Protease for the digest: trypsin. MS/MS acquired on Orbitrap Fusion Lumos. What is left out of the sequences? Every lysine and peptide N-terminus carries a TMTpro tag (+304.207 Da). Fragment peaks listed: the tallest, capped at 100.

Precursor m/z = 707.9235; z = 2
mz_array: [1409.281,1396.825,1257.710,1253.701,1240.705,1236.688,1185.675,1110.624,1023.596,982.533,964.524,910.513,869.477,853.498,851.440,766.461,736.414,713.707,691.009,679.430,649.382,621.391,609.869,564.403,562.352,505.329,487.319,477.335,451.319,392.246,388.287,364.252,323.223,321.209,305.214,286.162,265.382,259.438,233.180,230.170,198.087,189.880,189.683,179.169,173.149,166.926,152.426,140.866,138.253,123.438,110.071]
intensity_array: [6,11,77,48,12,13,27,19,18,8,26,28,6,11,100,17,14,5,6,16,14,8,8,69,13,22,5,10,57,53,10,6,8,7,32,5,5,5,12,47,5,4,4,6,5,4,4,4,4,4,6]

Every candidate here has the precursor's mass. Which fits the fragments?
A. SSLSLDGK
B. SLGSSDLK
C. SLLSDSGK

B, peptide SLGSSDLK. Compare the matched b and y ions: 4 for A, 14 for B and 6 for C.

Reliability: very high
Interpreted peaks: 305.214 tag ion, 364.252 a1, 392.246 b1, 451.319 y1, 477.335 a2, 487.319 b2-H2O, 505.329 b2, 562.352 b3, 564.403 y2, 621.391 a4, 649.382 b4, 679.430 y3, 736.414 b5, 766.461 y4, 851.440 b6, 853.498 y5, 910.513 y6, 964.524 b7, 1023.596 y7